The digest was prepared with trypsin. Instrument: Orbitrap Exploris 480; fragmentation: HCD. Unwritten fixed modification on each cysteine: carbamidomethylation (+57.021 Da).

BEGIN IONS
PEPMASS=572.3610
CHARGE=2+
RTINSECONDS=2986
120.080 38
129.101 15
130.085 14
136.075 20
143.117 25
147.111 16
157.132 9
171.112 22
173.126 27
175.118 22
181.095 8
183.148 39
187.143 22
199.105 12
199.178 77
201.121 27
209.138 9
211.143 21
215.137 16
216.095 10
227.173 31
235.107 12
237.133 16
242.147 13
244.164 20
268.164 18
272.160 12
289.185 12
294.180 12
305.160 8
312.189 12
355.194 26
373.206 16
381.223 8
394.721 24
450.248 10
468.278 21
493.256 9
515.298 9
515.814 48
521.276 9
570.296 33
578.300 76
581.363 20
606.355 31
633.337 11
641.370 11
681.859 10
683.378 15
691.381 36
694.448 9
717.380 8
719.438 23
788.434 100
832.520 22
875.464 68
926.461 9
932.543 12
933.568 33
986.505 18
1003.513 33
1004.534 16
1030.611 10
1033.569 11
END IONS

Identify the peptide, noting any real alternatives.
LPTLLFAVAAK
Certainty: firm, 99%
Could also be: -

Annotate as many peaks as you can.
m/z 120.080: Imm-F
m/z 129.101: y1-H2O
m/z 130.085: y1-NH3
m/z 147.111: y1
m/z 183.148: a2
m/z 201.121: y2-NH3
m/z 211.143: b2
m/z 242.147: internal-AVA
m/z 272.160: y3-NH3
m/z 289.185: y3
m/z 294.180: b3-H2O
m/z 312.189: b3
m/z 515.814: y10++
m/z 606.355: y6
m/z 719.438: y7
m/z 832.520: y8
m/z 933.568: y9
m/z 1030.611: y10
Apparently also in the isolation window: HVLGYLQDFLFHPK (3+, m/z 571.97): b2 237.133, y2 244.164, y3 381.223, b5 570.296, y5 641.370, b6 683.378, y6 788.434, b8 926.461